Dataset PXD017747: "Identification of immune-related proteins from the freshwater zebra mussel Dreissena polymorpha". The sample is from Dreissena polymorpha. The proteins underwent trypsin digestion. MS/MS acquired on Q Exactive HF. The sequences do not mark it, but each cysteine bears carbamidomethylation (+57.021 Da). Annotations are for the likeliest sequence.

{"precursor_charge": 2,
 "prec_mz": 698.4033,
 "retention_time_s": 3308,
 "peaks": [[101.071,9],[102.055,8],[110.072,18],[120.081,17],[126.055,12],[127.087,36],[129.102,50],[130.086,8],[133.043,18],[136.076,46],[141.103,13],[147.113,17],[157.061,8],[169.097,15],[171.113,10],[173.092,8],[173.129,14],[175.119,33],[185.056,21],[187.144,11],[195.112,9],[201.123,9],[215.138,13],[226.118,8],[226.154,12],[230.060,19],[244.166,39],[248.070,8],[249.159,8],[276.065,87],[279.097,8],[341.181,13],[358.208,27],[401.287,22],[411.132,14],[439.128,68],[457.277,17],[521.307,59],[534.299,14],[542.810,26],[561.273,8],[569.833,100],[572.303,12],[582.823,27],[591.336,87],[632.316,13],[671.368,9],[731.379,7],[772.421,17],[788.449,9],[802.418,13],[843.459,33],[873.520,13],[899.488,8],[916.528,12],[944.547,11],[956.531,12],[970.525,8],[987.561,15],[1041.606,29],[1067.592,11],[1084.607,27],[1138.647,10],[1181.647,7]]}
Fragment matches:
175.119  y1
401.287  y3
788.449  y6
916.528  y8
987.561  y9
1084.607  y10
542.810  y10^2+
1181.647  y11
591.336  y11^2+
215.138  b2
899.488  y8-NH3
970.525  y9-NH3
1067.592  y10-NH3
534.299  y10-NH3^2+
582.823  y11-NH3^2+
187.144  a2
226.118  int(PAG)
Possible peptides: {"ITPPAGATK(carb)DILR": "85%"}
Molecular formula: C61H106N18O19; Calculated mass: 1394.7882 Da; Precursor mass error: +2.8 ppm; Share of listed intensity explained: 25%; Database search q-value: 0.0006; Taxon: Dreissena polymorpha; Observed mass: 1394.792 Da